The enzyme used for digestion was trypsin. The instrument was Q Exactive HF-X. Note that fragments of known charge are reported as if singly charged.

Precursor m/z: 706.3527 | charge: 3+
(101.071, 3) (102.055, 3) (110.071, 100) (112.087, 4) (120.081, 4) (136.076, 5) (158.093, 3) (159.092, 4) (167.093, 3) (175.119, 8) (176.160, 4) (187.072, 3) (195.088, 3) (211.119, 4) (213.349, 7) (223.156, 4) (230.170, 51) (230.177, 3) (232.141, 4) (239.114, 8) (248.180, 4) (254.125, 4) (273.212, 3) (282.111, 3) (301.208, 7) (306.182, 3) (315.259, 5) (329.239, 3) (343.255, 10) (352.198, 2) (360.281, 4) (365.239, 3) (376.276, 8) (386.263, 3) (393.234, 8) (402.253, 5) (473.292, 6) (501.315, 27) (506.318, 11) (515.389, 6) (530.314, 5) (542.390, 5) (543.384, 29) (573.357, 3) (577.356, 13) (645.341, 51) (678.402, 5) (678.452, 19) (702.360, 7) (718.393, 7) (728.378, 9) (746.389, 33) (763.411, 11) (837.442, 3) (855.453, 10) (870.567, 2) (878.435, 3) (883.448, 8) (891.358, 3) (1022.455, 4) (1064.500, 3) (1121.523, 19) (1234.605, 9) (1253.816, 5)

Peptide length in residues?
Residues: 18.

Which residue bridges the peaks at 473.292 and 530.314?
That is a gap of 57.022, so it matches glycine (G) (residue mass 57.021).

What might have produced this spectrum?
  [+229.1629]-ATAGDTHLGGEDFDNRLV 99%

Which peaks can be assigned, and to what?
y4 (501.315) | y6 (763.411) | y7 (878.435) | y9 (1064.500) | y10 (1121.523) | y11 (1234.605) | b1 (301.208) | b2 (402.253) | b3 (473.292) | b4 (530.314) | b5 (645.341) | b6 (746.389) | b7 (883.448) | b6-H2O (728.378) | a1 (273.212) | a6 (718.393) | a7 (855.453) | int(GE) (187.072) | int(TH-CO) (211.119) | int(TH) (239.114) | int(THL) (352.198) | immonium E (102.055) | immonium H (110.071) | immonium R-NH3 (112.087) | immonium F (120.081) | tag ion (230.170)

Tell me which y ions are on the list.
y4, y6, y7, y9, y10 and y11.

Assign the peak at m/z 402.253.
m/z 402.253 = b2; the first 2 residues (AT), charge 1+.

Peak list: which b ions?
b1, b2, b3, b4, b5, b6 and b7.

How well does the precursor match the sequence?
Calculation gives m/z 706.3535, hence an error of -1.2 ppm.